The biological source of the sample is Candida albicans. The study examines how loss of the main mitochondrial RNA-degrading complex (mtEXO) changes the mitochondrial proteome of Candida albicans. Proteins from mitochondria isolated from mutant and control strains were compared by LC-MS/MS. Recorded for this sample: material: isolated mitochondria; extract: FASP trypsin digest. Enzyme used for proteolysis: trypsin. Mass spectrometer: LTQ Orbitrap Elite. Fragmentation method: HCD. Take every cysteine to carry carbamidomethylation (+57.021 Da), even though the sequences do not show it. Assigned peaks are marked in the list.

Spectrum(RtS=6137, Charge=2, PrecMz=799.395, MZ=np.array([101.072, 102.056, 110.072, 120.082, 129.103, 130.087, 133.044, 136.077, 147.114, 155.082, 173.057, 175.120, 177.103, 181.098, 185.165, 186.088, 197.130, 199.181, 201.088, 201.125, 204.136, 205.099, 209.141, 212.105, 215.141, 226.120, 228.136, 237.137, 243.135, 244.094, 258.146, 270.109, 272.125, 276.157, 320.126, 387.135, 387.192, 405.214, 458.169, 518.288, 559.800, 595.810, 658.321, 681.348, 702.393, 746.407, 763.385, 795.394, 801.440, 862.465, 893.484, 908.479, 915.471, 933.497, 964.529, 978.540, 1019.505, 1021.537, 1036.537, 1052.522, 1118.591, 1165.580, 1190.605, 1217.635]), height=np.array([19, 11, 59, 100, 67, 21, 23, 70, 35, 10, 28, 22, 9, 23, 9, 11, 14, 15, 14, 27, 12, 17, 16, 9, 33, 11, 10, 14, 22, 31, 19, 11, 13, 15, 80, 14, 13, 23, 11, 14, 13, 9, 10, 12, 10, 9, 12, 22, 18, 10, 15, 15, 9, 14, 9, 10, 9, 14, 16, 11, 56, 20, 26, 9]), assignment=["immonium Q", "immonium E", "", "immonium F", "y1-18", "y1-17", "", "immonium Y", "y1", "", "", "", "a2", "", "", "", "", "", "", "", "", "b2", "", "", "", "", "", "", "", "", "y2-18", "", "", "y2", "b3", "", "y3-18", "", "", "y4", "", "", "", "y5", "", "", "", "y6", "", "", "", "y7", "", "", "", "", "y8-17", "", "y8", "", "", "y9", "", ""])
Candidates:
1. FGDIEQINYLEEK | almost certain
Mods: none
Elemental formula: C72H108N16O25
Theoretical neutral mass: 1596.7672 Da
Intensity explained: 44%
From protein: RRM domain-containing protein (CAALFM_C602690CA, A0A1D8PPY6)
Taxon: Candida albicans
Neutral mass: 1596.775 Da
Residues the ladder does not order: F1-G2, L10-E11